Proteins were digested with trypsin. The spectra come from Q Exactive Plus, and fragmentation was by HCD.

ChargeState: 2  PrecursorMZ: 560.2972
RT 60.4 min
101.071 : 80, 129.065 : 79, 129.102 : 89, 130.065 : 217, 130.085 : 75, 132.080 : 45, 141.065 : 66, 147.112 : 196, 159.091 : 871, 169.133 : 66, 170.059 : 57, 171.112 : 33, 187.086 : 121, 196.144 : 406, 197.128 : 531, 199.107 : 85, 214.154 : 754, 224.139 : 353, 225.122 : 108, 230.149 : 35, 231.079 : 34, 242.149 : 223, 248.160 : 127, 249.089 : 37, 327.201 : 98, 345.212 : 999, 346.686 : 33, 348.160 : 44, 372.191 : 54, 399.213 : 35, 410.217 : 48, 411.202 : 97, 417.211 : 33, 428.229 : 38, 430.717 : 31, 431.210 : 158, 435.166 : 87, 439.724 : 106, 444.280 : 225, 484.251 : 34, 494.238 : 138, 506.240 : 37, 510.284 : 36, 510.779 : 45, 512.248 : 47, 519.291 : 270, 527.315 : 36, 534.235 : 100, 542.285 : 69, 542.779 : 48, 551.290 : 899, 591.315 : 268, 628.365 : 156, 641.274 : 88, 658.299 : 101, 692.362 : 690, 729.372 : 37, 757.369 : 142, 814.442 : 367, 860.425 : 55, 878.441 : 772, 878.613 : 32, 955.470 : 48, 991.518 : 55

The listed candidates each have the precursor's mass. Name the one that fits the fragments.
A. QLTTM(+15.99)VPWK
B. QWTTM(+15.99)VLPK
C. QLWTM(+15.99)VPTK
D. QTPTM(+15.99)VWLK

Candidate C. Matches among the b and y ions: 5 for A, 2 for B, 12 for C and 2 for D.

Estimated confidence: near certain
Identified fragments: a1+ at 101.071; y1-H2O+ at 129.102; y1-NH3+ at 130.085; y1+ at 147.112; imm. W at 159.091; internal-VP-CO at 169.133; internal-PT-CO at 171.112; internal-VP at 197.128; internal-PT at 199.107; a2+ at 214.154; b2-H2O+ at 224.139; b2-NH3+ at 225.122; y2-H2O+ at 230.149; internal-TM(+15.99)-H2O at 231.079; b2+ at 242.149; y2+ at 248.160; internal-TM(+15.99) at 249.089; y3-H2O+ at 327.201; y3+ at 345.212; y6++ at 346.686; internal-TM(+15.99)V at 348.160; b3-H2O+ at 410.217; b3-NH3+ at 411.202; b3+ at 428.229; y7-H2O++ at 430.717; y7-NH3++ at 431.210; internal-WTM(+15.99) at 435.166; y7++ at 439.724; y4+ at 444.280; b4-NH3+ at 512.248; y5-CH4SO+ at 527.315; internal-WTM(+15.99)V at 534.235; p-H2O++ at 551.290; y5+ at 591.315; y6-CH4SO+ at 628.365; b5-H2O+ at 658.299; y6+ at 692.362; b6-H2O+ at 757.369; y7-CH4SO+ at 814.442; y7-H2O+ at 860.425; y7+ at 878.441; b8-H2O+ at 955.470; y8+ at 991.518